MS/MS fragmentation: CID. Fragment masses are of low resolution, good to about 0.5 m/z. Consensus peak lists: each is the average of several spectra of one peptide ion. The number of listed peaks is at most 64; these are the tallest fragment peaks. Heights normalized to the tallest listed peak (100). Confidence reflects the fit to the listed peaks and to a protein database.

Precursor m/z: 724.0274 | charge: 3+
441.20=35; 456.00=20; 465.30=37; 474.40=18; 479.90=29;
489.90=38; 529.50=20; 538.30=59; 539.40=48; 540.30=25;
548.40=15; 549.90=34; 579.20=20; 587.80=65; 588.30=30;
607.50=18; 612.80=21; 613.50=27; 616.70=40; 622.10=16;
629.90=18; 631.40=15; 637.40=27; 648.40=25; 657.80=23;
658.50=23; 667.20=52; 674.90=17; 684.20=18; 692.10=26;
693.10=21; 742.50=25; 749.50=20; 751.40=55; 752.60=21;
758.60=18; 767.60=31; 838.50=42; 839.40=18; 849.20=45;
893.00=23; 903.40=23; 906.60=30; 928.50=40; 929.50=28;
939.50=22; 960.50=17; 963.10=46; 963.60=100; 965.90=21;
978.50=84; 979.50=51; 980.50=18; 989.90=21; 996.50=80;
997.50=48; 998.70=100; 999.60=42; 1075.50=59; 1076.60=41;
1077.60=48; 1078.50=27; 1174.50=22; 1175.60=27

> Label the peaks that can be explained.
474.40 y4
637.40 y5
751.40 y6
838.50 y7
939.50 y8
996.50 y9
548.40 y10^2
622.10 y11^2
742.50 b6
928.50 b7
1075.50 b8
538.30 b8^2
587.80 b9^2
616.70 b10^2
667.20 b11^2
767.60 b13^2
849.20 b14^2
906.60 b15^2
963.10 b16^2
998.70 b17^2
749.50 y13-H2O^2
607.50 b10-H2O^2
758.60 y13^2 or b13-H2O^2
752.60 y6 iso1
839.40 y7 iso1
929.50 b7 iso1
997.50 y9 iso1
1076.60 b8 iso1

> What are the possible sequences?
RLQQESWFVGTSNYDLAR (prob. 99%)

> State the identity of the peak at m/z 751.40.
The peak at m/z 751.40 is assigned to y6, which represents the last 6 residues (NYDLAR), charge 1+.

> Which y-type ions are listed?
y4, y5, y6, y7, y8, y9, y10 and y11.